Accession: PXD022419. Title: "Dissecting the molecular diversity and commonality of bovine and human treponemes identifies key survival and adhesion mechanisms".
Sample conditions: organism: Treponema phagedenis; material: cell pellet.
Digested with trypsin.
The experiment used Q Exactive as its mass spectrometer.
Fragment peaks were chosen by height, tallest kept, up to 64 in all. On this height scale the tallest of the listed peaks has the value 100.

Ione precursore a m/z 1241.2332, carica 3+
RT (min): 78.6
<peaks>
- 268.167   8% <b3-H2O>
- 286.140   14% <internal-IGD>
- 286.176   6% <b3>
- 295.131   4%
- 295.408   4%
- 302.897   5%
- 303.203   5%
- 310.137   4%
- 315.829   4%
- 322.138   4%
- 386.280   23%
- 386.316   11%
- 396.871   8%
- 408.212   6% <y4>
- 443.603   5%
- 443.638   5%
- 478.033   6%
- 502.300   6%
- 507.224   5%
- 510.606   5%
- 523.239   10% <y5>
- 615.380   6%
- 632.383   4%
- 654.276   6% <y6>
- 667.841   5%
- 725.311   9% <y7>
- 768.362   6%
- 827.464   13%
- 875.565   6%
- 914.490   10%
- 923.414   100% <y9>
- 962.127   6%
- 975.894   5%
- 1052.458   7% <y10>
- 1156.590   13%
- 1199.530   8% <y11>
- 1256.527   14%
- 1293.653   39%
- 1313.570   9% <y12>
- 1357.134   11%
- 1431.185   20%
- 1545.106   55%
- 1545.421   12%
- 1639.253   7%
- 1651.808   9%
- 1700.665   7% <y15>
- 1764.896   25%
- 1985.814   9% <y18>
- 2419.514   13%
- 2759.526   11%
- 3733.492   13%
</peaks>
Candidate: IATIYSFAANEEQNAIGDIEEENFEPTAMDSSSK
How sure: very likely, 90%
Runners-up: none
Elemental formula: C159H241N39O62S; Monoisotopic mass: 3720.6625 Da; Matched intensity: 33%; Bond coverage: 11 of 33; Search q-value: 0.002; Order not shown by the fragments: I1-T3, I4-I16, G17-I19, P26-T27, S31-K34